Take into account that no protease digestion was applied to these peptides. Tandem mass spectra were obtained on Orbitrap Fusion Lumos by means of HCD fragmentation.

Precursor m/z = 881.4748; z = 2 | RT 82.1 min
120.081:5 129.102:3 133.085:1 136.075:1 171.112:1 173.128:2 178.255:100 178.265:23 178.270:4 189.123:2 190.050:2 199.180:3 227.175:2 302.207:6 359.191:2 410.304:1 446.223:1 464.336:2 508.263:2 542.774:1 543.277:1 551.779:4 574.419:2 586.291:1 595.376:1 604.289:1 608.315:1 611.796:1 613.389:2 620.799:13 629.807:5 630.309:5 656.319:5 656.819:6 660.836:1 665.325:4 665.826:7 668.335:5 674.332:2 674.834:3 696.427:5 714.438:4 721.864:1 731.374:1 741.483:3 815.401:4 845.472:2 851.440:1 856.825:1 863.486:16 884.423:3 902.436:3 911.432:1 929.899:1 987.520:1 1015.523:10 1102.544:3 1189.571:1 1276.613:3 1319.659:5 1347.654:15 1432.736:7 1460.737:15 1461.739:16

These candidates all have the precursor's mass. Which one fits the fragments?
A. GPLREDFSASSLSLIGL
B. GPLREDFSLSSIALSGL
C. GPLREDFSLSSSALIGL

C: GPLREDFSLSSSALIGL. b and y ions with a match: 8 for A, 9 for B and 13 for C.

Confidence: 99%
Assignments:
120.081 → imm(F)
171.112 → y2-H2O
189.123 → y2
302.207 → y3
359.191 → SSAL internal
508.263 → b9++
542.774 → b10-H2O++
543.277 → b10-H2O++ isotope
551.779 → b10++
586.291 → b11-H2O++
629.807 → b12-H2O++
630.309 → b12-H2O++ isotope
665.325 → b13-H2O++
668.335 → b6
674.332 → b13++
674.834 → b13++ isotope
721.864 → b14-H2O++
815.401 → b7
884.423 → b8-H2O
902.436 → b8
987.520 → a9
1015.523 → b9
1102.544 → b10
1276.613 → b12
1319.659 → a13
1347.654 → b13
1432.736 → a14
1460.737 → b14
1461.739 → b14 isotope